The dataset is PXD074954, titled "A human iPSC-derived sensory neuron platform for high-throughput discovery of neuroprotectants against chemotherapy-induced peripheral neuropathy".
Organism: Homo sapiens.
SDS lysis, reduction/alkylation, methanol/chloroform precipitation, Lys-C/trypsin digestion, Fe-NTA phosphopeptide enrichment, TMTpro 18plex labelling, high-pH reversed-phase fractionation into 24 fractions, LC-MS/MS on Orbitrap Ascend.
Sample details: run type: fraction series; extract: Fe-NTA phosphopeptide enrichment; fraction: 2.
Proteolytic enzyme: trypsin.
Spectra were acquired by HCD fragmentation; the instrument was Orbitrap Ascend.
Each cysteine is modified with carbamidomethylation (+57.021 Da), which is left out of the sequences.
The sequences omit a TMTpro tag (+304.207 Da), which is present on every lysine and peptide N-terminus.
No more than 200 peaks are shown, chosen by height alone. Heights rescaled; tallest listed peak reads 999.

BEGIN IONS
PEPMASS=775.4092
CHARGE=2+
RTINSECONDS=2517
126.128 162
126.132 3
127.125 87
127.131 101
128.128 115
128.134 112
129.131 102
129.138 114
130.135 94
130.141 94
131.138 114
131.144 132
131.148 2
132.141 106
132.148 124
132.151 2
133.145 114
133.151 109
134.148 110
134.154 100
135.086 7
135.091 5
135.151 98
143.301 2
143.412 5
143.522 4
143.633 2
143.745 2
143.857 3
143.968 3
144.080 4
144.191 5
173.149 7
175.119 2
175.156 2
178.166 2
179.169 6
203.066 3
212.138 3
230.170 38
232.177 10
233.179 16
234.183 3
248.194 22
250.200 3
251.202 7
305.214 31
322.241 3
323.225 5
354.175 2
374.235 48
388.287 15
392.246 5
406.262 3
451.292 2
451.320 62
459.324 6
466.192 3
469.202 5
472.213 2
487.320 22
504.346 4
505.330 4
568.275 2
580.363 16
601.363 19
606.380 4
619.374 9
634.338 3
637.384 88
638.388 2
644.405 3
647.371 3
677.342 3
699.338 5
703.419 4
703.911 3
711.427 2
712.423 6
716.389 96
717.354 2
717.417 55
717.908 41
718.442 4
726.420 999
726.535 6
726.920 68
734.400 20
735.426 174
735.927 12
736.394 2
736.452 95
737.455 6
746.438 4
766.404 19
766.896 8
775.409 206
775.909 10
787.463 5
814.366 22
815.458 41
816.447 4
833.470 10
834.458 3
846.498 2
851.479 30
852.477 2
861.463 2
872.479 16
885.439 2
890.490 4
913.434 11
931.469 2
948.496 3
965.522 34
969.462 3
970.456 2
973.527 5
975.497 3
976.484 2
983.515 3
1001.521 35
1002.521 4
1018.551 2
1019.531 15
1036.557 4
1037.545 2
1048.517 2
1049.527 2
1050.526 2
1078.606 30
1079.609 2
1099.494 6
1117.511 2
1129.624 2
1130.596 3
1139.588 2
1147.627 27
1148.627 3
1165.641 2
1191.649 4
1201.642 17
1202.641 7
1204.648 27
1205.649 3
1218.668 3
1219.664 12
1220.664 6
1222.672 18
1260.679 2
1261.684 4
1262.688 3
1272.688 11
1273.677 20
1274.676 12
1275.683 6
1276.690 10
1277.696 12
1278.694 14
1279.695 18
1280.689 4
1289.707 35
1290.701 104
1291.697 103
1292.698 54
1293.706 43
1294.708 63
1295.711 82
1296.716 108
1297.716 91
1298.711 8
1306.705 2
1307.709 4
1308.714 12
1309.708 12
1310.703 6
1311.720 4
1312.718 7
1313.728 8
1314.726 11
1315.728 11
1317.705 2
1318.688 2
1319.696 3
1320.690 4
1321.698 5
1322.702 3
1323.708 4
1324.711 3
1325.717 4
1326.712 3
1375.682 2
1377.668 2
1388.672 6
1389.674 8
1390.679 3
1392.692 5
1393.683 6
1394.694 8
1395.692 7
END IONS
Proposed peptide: S(+79.97)LNDVGEK, very strong, 99%
Modifications: phosphorylation on S1
Chemical formula: C51[13C]14H111N12[15N]4O24P
Explained intensity: 69%
Bonds covered: 7 of 7
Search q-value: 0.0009
Protein: Isoform 2 of E3 ubiquitin-protein ligase MARCHF8 (MARCHF8, Q5T0T0-2)
Residues: 157-164
Observed mass: 1548.804 Da
Residues the ladder does not order: none
Fragment ions:
m/z 451.32: y1
m/z 580.36: y2
m/z 637.38: y3
m/z 736.45: y4
m/z 851.48: y5
m/z 965.52: y6
m/z 1078.61: y7
m/z 472.21: b1
m/z 699.34: b3
m/z 814.37: b4
m/z 913.43: b5
m/z 1099.49: b7
m/z 619.37: y3-18
m/z 718.44: y4-18
m/z 833.47: y5-18
m/z 834.46: y5-17
m/z 948.50: y6-17
m/z 487.32: b2-98
m/z 601.36: b3-98
m/z 716.39: b4-98
m/z 815.46: b5-98
m/z 872.48: b6-98
m/z 1001.52: b7-98
m/z 885.44: a5
m/z 726.42: p-98(2+)
m/z 766.40: p-18(2+)
m/z 775.41: p(2+)
m/z 305.21: tag ion
m/z 126.13: reporter ion
m/z 126.13: reporter ion
m/z 127.13: reporter ion
m/z 127.13: reporter ion
m/z 128.13: reporter ion
m/z 128.13: reporter ion
m/z 129.13: reporter ion
m/z 129.14: reporter ion
m/z 130.14: reporter ion
m/z 130.14: reporter ion
m/z 131.14: reporter ion
m/z 131.14: reporter ion
m/z 131.15: reporter ion
m/z 132.14: reporter ion
m/z 132.15: reporter ion
m/z 132.15: reporter ion
m/z 133.15: reporter ion
m/z 133.15: reporter ion
m/z 134.15: reporter ion
m/z 134.15: reporter ion
m/z 135.15: reporter ion
m/z 638.39: y3+i
m/z 726.92: p-98(2+)+i
m/z 737.46: y4+i
m/z 775.91: p(2+)+i
m/z 852.48: y5+i
m/z 1002.52: b7-98+i
m/z 1079.61: y7+i